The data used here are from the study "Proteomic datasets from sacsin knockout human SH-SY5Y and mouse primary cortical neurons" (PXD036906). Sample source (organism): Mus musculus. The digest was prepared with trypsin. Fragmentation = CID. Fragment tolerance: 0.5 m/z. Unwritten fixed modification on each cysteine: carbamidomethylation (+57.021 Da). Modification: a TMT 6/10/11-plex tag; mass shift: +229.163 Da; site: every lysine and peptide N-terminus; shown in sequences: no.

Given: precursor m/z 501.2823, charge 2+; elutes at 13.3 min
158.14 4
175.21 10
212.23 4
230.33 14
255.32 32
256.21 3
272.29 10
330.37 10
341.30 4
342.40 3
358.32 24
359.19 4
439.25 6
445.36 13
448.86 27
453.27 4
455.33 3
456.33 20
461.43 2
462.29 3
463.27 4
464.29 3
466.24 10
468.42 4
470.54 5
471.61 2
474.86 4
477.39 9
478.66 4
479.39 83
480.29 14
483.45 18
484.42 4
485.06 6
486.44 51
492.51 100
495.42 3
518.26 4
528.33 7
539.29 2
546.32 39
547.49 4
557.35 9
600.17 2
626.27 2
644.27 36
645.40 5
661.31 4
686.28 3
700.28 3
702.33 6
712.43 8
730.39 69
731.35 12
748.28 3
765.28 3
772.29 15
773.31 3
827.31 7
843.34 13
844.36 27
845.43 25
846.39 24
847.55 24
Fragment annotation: 158.14 is y1-NH3, 175.21 is y1, 272.29 is y2, 330.37 is a1, 341.30 is y3-H2O, 358.32 is b1, 445.36 is b2, 456.33 is y4, 492.51 is p-H2O++, 528.33 is b3-H2O, 539.29 is y5-H2O, 546.32 is b3, 547.49 is b3 M+1, 557.35 is y5, 644.27 is y6, 645.40 is y6 M+1, 712.43 is b5-H2O, 730.39 is b5, 731.35 is b5 M+1
First choice: QSTPSPR (prob. 99%)
PTMs: only the fixed ones; Calculated monoisotopic mass: 1000.5504 Da; Error: -0.4 ppm; Explained intensity: 44%; Cleavages seen: 5 of 6; Species: Mus musculus; Precursor neutral mass: 1000.550 Da